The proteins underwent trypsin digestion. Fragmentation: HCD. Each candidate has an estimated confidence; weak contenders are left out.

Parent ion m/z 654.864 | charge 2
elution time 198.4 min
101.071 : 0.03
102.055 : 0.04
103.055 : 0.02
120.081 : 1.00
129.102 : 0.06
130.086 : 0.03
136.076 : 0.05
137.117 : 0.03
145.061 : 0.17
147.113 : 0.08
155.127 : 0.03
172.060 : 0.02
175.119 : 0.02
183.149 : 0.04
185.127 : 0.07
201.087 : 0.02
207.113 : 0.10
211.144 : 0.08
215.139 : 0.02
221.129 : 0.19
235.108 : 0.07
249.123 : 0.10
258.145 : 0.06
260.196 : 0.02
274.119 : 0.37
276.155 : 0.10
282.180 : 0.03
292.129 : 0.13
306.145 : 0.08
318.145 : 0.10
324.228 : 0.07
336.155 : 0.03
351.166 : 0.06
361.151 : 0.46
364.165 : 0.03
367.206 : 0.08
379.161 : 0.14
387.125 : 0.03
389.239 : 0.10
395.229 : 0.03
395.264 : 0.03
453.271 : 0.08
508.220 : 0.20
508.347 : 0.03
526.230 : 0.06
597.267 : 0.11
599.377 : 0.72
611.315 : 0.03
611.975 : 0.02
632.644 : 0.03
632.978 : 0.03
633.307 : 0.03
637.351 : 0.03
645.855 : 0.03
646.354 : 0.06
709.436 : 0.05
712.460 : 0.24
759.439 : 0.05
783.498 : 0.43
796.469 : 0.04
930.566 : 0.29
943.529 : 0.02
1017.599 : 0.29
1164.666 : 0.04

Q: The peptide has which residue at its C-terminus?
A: K, that is, lysine.

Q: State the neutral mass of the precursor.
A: 1307.713 Da, calculated as (m/z − 1.00728) × 2.

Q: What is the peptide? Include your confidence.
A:
* [Carbamyl]-TFSFAIPLIEK 99%

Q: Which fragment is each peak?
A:
147.11,y1+
276.16,y2+
389.24,y3+
599.38,y5+
712.46,y6+
783.50,y7+
930.57,y8+
1017.60,y9+
1164.67,y10+
145.06,b1+
292.13,b2+
379.16,b3+
526.23,b4+
597.27,b5+
129.10,y1-H2O+
130.09,y1-NH3+
258.15,y2-H2O+
274.12,b2-H2O+
361.15,b3-H2O+
508.22,b4-H2O+
351.17,a3+
645.86,precursor-H2O++
646.35,precursor-NH3++
183.15,internal-IP-CO
185.13,internal-AI
207.11,internal-FS-CO
211.14,internal-IP
235.11,internal-FS
282.18,internal-AIP
306.15,internal-SFA
324.23,internal-IPL
395.26,internal-AIPL
453.27,internal-PLIE
102.06,imm(E)
120.08,imm(F)

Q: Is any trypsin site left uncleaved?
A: None.

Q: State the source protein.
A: Nucleolar RNA helicase 2 (DDX21, Q9NR30), residues 237 to 247.

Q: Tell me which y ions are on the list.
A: y1, y2, y3, y5, y6, y7, y8, y9 and y10.